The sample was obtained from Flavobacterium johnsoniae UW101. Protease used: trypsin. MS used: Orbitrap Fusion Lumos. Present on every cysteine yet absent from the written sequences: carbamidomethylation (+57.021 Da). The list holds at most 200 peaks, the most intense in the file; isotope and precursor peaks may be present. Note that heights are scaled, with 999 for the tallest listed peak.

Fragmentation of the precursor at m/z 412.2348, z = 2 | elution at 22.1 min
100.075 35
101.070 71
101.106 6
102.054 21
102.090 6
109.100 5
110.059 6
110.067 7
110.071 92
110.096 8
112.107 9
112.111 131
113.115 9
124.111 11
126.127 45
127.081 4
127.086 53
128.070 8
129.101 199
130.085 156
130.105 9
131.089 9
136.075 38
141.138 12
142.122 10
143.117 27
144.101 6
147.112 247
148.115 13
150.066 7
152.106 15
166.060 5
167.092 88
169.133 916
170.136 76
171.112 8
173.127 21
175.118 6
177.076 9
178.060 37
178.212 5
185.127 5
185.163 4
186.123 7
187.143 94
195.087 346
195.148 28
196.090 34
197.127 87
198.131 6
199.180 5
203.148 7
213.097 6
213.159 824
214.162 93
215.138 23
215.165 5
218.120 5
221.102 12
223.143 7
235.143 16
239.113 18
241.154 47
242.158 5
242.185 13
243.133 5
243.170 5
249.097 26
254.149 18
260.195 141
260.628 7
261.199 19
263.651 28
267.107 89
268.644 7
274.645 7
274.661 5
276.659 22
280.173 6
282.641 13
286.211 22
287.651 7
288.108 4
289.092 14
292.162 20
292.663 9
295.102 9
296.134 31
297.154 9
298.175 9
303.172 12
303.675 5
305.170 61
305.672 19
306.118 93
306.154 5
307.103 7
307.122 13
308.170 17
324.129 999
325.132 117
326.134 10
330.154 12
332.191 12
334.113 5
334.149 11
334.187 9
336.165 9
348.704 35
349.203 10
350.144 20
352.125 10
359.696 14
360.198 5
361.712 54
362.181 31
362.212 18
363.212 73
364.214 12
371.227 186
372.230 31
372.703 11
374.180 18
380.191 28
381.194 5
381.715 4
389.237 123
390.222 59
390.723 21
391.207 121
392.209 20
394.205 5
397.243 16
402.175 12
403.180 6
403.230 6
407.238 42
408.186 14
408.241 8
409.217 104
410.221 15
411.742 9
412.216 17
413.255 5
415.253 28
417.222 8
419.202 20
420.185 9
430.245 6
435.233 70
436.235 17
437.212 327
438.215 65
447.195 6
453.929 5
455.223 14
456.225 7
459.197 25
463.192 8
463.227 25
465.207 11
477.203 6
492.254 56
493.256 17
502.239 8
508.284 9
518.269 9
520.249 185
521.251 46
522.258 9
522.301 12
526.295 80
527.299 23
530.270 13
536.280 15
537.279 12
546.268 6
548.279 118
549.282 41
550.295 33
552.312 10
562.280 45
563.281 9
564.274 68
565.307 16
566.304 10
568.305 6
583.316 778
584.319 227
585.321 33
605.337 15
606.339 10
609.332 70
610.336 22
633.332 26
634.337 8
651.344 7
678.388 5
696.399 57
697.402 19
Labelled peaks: y1 at 147.112, y2 at 260.195, y3 at 389.237, y4 at 526.295, y4++ at 263.651, y5 at 583.316, y5++ at 292.162, y6 at 696.399, y6++ at 348.704, b1 at 128.070, b2 at 241.154, b3 at 298.175, b4 at 435.233, b4++ at 218.120, b5 at 564.274, b5++ at 282.641, y1-H2O at 129.101, y1-NH3 at 130.085, y2-H2O at 242.185, y2-NH3 at 243.170, y3-H2O at 371.227, y4-H2O at 508.284, y5-H2O at 565.307, y6-H2O at 678.388, b2-H2O at 223.143, b4-H2O at 417.222, b5-H2O at 546.268, a1 at 100.075, a2 at 213.159, a4 at 407.238, a5 at 536.280, precursor-H2O++ at 403.230, int GHE-H2O at 306.118, int IGH at 308.170, int GHE at 324.129, int HEI-H2O at 362.181, int HEI at 380.191, int IGHE at 437.212, immonium K at 101.106, immonium E at 102.054, immonium H at 110.071, y1-H2O iso1 at 130.105, y1-NH3 iso1 at 131.089, y1 iso1 at 148.115, a2 iso1 at 214.162, a2 iso2 at 215.165, b2 iso1 at 242.158, y2 iso1 at 261.199, y5++ iso1 at 292.663, int GHE-H2O iso1 at 307.122, int GHE iso1 at 325.132, int GHE iso2 at 326.134, y6++ iso1 at 349.203, y3-H2O iso1 at 372.230, int HEI iso1 at 381.194, a4 iso1 at 408.241, b4 iso1 at 436.235, int IGHE iso1 at 438.215, y4 iso1 at 527.299, y5 iso1 at 584.319, y5 iso2 at 585.321, y6 iso1 at 697.402
Call: [Delta:H(2)C(2)]-TIGHEIK (confidence 85%)
Modifications: an acetaldehyde adduct on the N-terminus; Calculated monoisotopic mass: 822.4600 Da; Precursor mass error: -6.0 ppm; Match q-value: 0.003; Protein match: Glutamate dehydrogenase (Fjoh_0708, A5FM33); Location: 223-229; Taxon: Flavobacterium johnsoniae; Observed mass: 822.455 Da; Residues the ladder does not order: none